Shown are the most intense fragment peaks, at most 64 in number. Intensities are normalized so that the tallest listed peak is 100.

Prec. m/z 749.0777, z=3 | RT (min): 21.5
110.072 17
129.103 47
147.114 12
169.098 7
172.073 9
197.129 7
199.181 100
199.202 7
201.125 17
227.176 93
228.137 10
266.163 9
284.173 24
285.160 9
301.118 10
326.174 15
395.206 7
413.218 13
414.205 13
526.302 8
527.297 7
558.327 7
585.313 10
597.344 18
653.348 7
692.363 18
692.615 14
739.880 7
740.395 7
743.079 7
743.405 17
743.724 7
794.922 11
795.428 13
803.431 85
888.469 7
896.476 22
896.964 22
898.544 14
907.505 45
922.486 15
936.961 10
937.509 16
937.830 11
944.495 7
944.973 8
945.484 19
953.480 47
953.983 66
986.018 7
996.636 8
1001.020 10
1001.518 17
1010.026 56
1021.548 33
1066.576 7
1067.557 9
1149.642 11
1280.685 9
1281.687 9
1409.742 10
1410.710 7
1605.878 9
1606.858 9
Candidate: ILINGEPVEMKNPNVAIEHK, confident, 99%
Elemental formula: C99H165N27O30S
Monoisotopic mass: 2244.1936 Da
Matched intensity: 74%
Cleavages seen: 14 of 19
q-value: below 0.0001
From protein: ABC transporter (DEACI_0589, A0A8S0W3B1)
Organism: Acididesulfobacillus acetoxydans
Neutral mass: 2244.211 Da
Order taken from the database: N4-E6, P7-V8, P13-V15
Fragment annotation: 110.072 [Imm-H], 129.103 [y1-H2O], 147.114 [y1], 172.073 [int(NG)], 197.129 [int(PV)], 199.181 [a2], 227.176 [b2], 228.137 [int(IN)], 266.163 [y2-H2O], 284.173 [y2], 285.160 [int(ING)], 301.118 [int(NGE)], 326.174 [int(EPV)], 395.206 [y3-H2O], 413.218 [y3], 526.302 [y4], 585.313 [int(PVEMK)], 597.344 [y5], 743.079 [p-H2O 3+], 743.405 [p-NH3 3+], 794.922 [y14-NH3 2+], 795.428 [y14-NH3 2+ isotope], 803.431 [y14 2+], 907.505 [y8], 944.973 [y17-NH3 2+], 953.480 [y17 2+], 953.983 [y17 2+ isotope], 1001.020 [y18-H2O 2+], 1001.518 [y18-NH3 2+], 1010.026 [y18 2+], 1021.548 [y9], 1066.576 [y19 2+], 1149.642 [y10], 1280.685 [y11], 1281.687 [y11 isotope], 1409.742 [y12]

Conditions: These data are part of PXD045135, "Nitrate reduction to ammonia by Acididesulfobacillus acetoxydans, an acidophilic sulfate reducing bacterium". Source species: Acididesulfobacillus acetoxydans. The sample: strain: DSM 29876; material: cells; medium: anoxic basal medium with glycerol and yeast extract; time: mid-exponential phase; treatment: nitrate as electron acceptor (20 mM nitrate). The protease here was trypsin. MS/MS on Orbitrap Exploris 480, fragmentation by HCD.